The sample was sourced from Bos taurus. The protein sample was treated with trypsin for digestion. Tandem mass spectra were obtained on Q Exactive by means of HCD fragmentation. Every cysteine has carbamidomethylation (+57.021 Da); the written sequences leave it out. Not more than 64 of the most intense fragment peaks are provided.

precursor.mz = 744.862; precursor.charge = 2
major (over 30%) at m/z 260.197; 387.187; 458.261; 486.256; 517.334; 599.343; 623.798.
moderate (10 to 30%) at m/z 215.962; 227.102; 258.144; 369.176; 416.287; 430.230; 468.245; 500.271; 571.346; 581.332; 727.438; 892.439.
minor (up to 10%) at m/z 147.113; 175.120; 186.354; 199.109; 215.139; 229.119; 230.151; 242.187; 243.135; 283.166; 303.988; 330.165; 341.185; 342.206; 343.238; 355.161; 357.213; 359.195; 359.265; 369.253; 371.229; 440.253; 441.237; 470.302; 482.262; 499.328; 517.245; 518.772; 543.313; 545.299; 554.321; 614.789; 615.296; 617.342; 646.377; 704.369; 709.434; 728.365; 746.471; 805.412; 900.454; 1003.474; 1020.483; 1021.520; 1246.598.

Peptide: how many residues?
It has 13 residues.

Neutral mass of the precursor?
The calculation (m/z − 1.00728) × 2 returns 1487.709 Da.

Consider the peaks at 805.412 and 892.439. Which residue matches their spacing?
With a residue mass of 87.032, serine (S) matches the gap of 87.027.

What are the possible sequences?
LEPEQSTSNLNEK
Posterior probability: 0.99

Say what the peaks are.
147.113 -> y1 | 215.139 -> a2 | 243.135 -> b2 | 258.144 -> y2-18 | 355.161 -> internal-PEQ | 486.256 -> y4-17 | 614.789 -> y11-18^2+ | 615.296 -> y11-17^2+ | 623.798 -> y11^2+ | 704.369 -> y6 | 805.412 -> y7 | 892.439 -> y8 | 1003.474 -> y9-17 | 1020.483 -> y9 | 1246.598 -> y11

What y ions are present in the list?
y1, y6, y7, y8, y9 and y11.

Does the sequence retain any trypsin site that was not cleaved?
Zero missed sites.

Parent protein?
Double-strand-break repair protein rad21 homolog (RAD21, Q3SWX9), residues 193 to 205.

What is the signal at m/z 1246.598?
m/z 1246.598: y11, the last 11 residues (PEQSTSNLNEK), charge 1+.